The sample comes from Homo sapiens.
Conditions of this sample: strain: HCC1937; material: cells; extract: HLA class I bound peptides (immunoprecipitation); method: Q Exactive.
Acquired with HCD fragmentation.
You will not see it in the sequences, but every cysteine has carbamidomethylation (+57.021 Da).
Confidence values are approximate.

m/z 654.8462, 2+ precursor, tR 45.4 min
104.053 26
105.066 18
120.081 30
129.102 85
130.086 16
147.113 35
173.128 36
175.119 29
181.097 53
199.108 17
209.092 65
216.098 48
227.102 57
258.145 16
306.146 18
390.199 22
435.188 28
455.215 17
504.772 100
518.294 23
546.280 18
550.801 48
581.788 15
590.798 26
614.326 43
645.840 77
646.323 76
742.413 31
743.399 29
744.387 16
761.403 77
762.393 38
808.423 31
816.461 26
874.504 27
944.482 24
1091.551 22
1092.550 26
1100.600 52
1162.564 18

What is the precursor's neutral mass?
Computed: 1307.678 Da. Method: (m/z − 1.00728) × 2.

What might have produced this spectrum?
[Gln->pyro-Glu]-QPPEIDKKNEK
Confidence in the match: 99%

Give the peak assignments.
| m/z | ion |
|---|---|
| 129.102 | y1-18 |
| 130.086 | y1-17 |
| 147.113 | y1 |
| 181.097 | a2 |
| 199.108 | int PE-28 |
| 209.092 | b2 |
| 227.102 | int PE |
| 258.145 | y2-18 |
| 306.146 | b3 |
| 390.199 | y3 |
| 435.188 | b4 |
| 455.215 | int PEID |
| 518.294 | y4 |
| 550.801 | y9^2 |
| 581.788 | b10^2 |
| 645.840 | precursor-18^2 |
| 646.323 | precursor-17^2 |
| 743.399 | y6-18 |
| 744.387 | y6-17 |
| 874.504 | y7 |
| 1100.600 | y9 |
| 1162.564 | b10 |

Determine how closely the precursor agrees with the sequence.
The computed m/z is 654.8433; the error is therefore +4.4 ppm.

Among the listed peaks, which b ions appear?
b2, b3, b4 and b10.

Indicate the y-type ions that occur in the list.
y1, y3, y4, y7 and y9.

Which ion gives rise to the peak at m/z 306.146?
The ion b3 accounts for m/z 306.146: the first 3 residues (QPP), charge 1+.